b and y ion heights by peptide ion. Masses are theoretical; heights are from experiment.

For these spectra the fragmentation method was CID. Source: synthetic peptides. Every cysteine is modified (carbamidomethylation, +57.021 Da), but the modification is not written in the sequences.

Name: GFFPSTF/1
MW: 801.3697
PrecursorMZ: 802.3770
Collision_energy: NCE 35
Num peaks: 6
267.1339 30 y2
449.2183 20 b4
451.2187 999 y4
536.2504 30 b5
598.2871 260 y5
637.2980 330 b6

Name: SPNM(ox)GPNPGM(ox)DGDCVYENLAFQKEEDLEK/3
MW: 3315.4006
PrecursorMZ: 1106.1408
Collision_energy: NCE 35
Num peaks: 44
389.2395 57 y3
446.1704 43 b4
503.1919 29 b5
504.2664 43 y4
583.2904 43 y9++
618.8090 43 y10++
633.3090 71 y5
675.3510 43 y11++
714.2875 228 b7
732.3724 71 y12++
762.3516 86 y6
796.8937 57 y13++
868.3618 71 b9
878.4254 100 y14++
890.4465 86 y7
927.9597 43 y15++
1007.9750 243 y16++
1015.3972 29 b10
1018.5051 86 y8
1065.4884 29 y17++
1093.9991 200 y18++
1130.4241 57 b11
1151.5126 128 y19++
1165.5735 171 y9
1225.0303 57 y20++
1236.6107 171 y10
1253.5410 43 y21++
1302.4725 999 b13
1342.5568 29 b24++
1349.6947 43 y11
1359.0889 29 y23++
1407.0780 14 b25++
1407.6152 314 y24++
1436.1260 357 y25++
1462.5032 14 b14
1463.7377 57 y12
1464.5914 171 b26++
1509.6437 100 y26++
1561.5715 43 b15
1566.6652 43 y27++
1585.6548 43 b28++
1592.7803 29 y13
1755.8436 29 y14
1854.9120 14 y15

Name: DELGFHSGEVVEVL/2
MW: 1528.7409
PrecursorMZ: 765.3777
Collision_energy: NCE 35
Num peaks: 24
231.1703 10 y2
358.1609 20 b3
360.2129 20 y3
459.2813 20 y4
536.2407 20 b10++
558.3497 20 y5
562.2507 10 b5
585.7749 50 b11++
586.8010 30 y11++
643.3430 70 y12++
650.2962 579 b12++
687.3923 30 y6
699.3097 120 b6
699.8304 999 b13++
707.8643 360 y13++
744.4138 20 y7
831.4458 10 y8
968.5048 20 y9
972.4058 30 b9
1071.4741 90 b10
1170.5426 130 b11
1172.5946 50 y11
1285.6787 10 y12
1299.5852 120 b12

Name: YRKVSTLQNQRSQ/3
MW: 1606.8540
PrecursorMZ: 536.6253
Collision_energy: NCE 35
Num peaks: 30
224.6370 20 b3++
234.1084 50 y2
259.6377 20 y4++
316.6592 70 y5++
320.1717 60 b2
368.2110 20 b6++
380.6884 50 y6++
390.2096 230 y3
424.7531 240 b7++
437.2305 120 y7++
448.2667 100 b3
487.7543 190 y8++
488.7823 280 b8++
518.2681 360 y4
531.2703 629 y9++
545.8038 50 b9++
547.3351 80 b4
580.8046 20 y10++
609.8331 100 b10++
632.3110 999 y5
634.3671 90 b5
644.8521 70 y11++
687.8837 260 b11++
722.9026 180 y12++
731.3997 270 b12++
735.4148 60 b6
760.3696 569 y6
848.4988 150 b7
873.4537 70 y7
976.5574 40 b8

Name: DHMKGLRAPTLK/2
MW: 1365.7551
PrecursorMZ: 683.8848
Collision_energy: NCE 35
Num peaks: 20
253.0931 100 b2
260.1969 10 y2
361.2445 10 y3
384.1336 110 b3
458.2973 40 y4
512.2286 30 b4
529.3344 40 y5
554.2900 40 b10++
557.8419 50 y10++
569.2501 40 b5
610.8320 200 b11++
626.3713 999 y11++
798.5196 20 y7
838.4352 60 b7
855.5411 210 y8
909.4724 40 b8
983.6360 150 y9
1107.5728 10 b10
1114.6765 80 y10
1220.6569 30 b11